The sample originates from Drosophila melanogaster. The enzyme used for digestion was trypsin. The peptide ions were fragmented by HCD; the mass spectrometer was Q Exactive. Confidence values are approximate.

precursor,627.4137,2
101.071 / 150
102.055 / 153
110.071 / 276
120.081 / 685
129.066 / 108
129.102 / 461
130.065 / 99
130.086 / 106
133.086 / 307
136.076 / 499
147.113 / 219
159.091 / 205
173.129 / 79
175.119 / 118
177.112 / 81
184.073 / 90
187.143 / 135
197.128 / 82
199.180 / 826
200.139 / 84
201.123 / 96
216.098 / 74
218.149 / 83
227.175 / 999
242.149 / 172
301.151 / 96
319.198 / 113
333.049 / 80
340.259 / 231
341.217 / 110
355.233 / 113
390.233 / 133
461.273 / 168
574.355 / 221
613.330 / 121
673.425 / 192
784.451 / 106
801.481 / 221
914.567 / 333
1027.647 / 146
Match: ILILQVLAATAK
Confidence: 0.99
Other possibilities: nothing close
Mods: none; Monoisotopic mass: 1252.8119 Da; Precursor mass error: +0.8 ppm; Bond coverage: 10 of 11
Annotation:
* 101.071 = Imm-Q
* 129.102 = y1-H2O
* 130.086 = y1-NH3
* 147.113 = y1
* 199.180 = a2
* 200.139 = y2-H2O
* 201.123 = y2-NH3
* 218.149 = y2
* 227.175 = b2
* 242.149 = int. LQ
* 319.198 = y3
* 340.259 = b3
* 341.217 = int. LQV
* 355.233 = int. ILQ
* 390.233 = y4
* 461.273 = y5
* 574.355 = y6
* 673.425 = y7
* 784.451 = y8-NH3
* 801.481 = y8
* 914.567 = y9
* 1027.647 = y10